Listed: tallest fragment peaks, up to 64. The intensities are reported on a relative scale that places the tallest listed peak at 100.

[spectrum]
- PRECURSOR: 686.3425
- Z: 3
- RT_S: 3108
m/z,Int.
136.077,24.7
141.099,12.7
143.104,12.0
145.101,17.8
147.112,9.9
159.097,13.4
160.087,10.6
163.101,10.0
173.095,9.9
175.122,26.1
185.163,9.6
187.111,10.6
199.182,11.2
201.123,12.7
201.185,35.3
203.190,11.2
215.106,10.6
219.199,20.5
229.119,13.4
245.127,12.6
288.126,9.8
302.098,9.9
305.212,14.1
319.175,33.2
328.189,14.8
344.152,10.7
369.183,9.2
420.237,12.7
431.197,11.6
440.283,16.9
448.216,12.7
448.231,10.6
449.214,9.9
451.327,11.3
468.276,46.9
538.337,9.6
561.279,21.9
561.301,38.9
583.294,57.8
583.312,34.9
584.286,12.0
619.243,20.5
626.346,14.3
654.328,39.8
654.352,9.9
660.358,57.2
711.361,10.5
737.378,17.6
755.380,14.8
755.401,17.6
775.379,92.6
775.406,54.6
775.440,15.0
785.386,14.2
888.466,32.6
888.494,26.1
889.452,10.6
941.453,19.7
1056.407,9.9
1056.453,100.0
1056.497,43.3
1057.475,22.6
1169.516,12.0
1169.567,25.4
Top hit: [iTRAQ8plex]-YDATADDLIDVIEGSR
ID confidence: almost certain
Modified residues: an iTRAQ 8-plex tag on the N-terminus
Chemical formula: C81[13C]7H141N22[15N]O33
Intensity explained: 45%
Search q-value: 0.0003
Neutral mass: 2056.006 Da
Order not fixed by the main ion series: A5-D6, G14-S15
Explained peaks:
m/z 136.08: Imm-Y
m/z 160.09: y3(2+)
m/z 175.12: y1
m/z 201.12: internal-DL-CO
m/z 229.12: internal-DL
m/z 245.13: y2-NH3
m/z 302.10: internal-ADD
m/z 305.21: intact tag
m/z 319.18: y3
m/z 328.19: internal-IDV
m/z 431.20: y4-NH3
m/z 440.28: a1
m/z 448.22: y4
m/z 468.28: b1
m/z 561.30: y5
m/z 583.31: b2
m/z 626.35: a3
m/z 654.35: b3
m/z 660.36: y6
m/z 737.38: b4-H2O
m/z 755.38: b4
m/z 775.41: y7
m/z 888.47: y8
m/z 941.45: b6
m/z 1056.50: b7
m/z 1169.57: b8

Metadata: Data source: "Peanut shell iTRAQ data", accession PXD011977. The sample was prepared from Arachis hypogaea. Conditions of this sample: run type: fraction series; material: shell; extract: high-pH reversed-phase peptide fraction; itraq channels: mixed treatment conditions. The peptides come from proteins digested with trypsin. Instrument: TripleTOF 5600.